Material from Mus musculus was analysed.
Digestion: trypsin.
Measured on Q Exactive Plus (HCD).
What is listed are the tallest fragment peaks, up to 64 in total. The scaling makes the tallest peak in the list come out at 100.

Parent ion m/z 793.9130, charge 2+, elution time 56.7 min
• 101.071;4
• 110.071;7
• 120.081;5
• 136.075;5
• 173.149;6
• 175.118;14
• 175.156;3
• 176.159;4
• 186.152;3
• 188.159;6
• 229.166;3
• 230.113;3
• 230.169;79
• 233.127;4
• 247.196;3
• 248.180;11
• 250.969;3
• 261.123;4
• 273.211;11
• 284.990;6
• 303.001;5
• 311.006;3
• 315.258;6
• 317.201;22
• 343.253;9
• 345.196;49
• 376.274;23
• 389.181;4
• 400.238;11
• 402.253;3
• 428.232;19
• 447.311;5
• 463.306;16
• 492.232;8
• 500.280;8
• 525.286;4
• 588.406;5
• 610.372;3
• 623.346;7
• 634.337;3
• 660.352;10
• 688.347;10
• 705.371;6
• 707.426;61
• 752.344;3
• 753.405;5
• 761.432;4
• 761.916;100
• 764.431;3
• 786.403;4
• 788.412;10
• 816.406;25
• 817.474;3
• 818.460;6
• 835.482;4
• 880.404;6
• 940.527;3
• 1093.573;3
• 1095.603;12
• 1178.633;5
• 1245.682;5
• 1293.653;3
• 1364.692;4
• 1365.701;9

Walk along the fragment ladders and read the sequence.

The uncharged mass of the precursor at m/z 793.9130 (2+) is 1585.811 Da.

The y-ion series, read from the C-terminus, with a start of 19.018 (water plus a proton):
y1 376.274: +357.256 = K(+229.16)
y2 463.306: +87.032 = S
y3 610.372: +147.066 = F
y4 707.426: +97.054 = P
y5 835.482: +128.056 = Q
y7 1095.603: +260.121 = a gap that may be L/I + M(+15.99), or P + Y (this step gives no order)
From: last y ion; to: whole peptide (MH+); difference: 491.22 = a gap that may be D + M(+15.99), after taking off the terminal +229.16 (this step gives no order)

Take a proton (1.007) as the start and read the b series from the N-terminus:
b1 345.196: +344.189 = D with the terminal +229.16
b2 492.232: +147.036 = M(+15.99)
b4 752.344: +260.112 = a gap that may be L/I + M(+15.99), or P + Y (this step gives no order)
b5 880.404: +128.060 = Q

The steps fix (tmt)-DM(ox)<gap 260.112>QPFSK(tmt), where a mass stands for residues that they leave open.

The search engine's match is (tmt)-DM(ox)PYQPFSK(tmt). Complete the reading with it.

260.112: PY, 260.116 by calculation
Total: 1585.822 Da calculated, 1585.811 Da from the precursor.

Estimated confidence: secure
Interpreted peaks: 376.274 (y1) | 463.306 (y2) | 610.372 (y3) | 707.426 (y4) | 835.482 (y5) | 1095.603 (y7) | 345.196 (b1) | 492.232 (b2) | 752.344 (b4) | 880.404 (b5) | 817.474 (y5-H2O) | 818.460 (y5-NH3) | 1178.633 (y8-CH4SO) | 428.232 (b2-CH4SO) | 525.286 (b3-CH4SO) | 688.347 (b4-CH4SO) | 816.406 (b5-CH4SO) | 317.201 (a1) | 761.916 (precursor-CH4SO^2) | 389.181 (PYQ internal) | 101.071 (imm. Q) | 120.081 (imm. F) | 136.075 (imm. Y) | 230.169 (intact tag)